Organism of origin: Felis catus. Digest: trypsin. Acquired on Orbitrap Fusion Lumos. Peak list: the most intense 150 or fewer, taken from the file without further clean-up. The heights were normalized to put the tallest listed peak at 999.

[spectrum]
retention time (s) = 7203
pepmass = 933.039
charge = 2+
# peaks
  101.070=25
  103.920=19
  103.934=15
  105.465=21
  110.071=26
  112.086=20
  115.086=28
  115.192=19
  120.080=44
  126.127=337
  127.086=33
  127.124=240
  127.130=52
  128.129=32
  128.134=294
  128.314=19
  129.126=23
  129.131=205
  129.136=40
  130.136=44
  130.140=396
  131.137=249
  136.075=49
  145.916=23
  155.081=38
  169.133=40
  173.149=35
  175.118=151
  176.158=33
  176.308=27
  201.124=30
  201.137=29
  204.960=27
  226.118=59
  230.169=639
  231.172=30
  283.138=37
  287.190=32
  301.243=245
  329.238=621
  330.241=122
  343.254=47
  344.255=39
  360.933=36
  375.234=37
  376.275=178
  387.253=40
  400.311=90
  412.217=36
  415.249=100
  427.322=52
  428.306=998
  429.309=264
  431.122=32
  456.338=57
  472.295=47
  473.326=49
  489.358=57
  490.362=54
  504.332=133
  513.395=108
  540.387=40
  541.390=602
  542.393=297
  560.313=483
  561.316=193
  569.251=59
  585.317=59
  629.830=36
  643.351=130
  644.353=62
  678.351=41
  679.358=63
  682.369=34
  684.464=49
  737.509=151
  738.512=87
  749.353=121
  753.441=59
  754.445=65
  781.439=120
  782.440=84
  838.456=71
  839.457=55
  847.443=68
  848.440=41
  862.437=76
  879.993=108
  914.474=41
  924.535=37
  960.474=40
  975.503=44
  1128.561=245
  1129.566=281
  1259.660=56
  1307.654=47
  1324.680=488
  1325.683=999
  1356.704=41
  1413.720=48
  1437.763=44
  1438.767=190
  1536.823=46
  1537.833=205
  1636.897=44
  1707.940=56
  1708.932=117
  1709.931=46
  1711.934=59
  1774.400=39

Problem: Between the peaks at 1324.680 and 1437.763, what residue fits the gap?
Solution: The peaks are 113.083 apart, matching leucine or isoleucine (L/I) with residue mass 113.084.

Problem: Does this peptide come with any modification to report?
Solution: Yes, it is modified: a TMT 6/10/11-plex tag on the N-terminus.

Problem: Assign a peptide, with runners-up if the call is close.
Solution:
1. [+229.1629]-VVIPVPAGVEDGQTVR (prob. 99%)

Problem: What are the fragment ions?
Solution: immonium Q 101.07, immonium R-17 112.09, reporter 126.13, reporter 127.12, reporter 127.13, reporter 128.13, reporter 128.13, reporter 129.13, reporter 129.13, reporter 129.14, reporter 130.14, reporter 130.14, reporter 131.14, y1 175.12, internal TV 201.12, internal PAG 226.12, whole tag 230.17, whole tag 13C 231.17, a1 301.24, b1 329.24, b1 13C 330.24, y3 375.23, a2 400.31, b2 428.31, b2 13C 429.31, a3 513.40, b3 541.39, b3 13C 542.39, y5 560.31, y5 13C 561.32, internal PAGVED 569.25, b5 737.51, b5 13C 738.51, y9 960.47, y11 1128.56, y11 13C 1129.57, y13-17 1307.65, y13 1324.68, y14 1437.76, y15 1536.82

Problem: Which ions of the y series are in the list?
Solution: y1, y3, y5, y9, y11, y13, y14 and y15.

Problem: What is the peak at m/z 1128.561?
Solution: Peak m/z 1128.561 -> y11: the last 11 residues (PAGVEDGQTVR), charge 1+.

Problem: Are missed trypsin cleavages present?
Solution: No.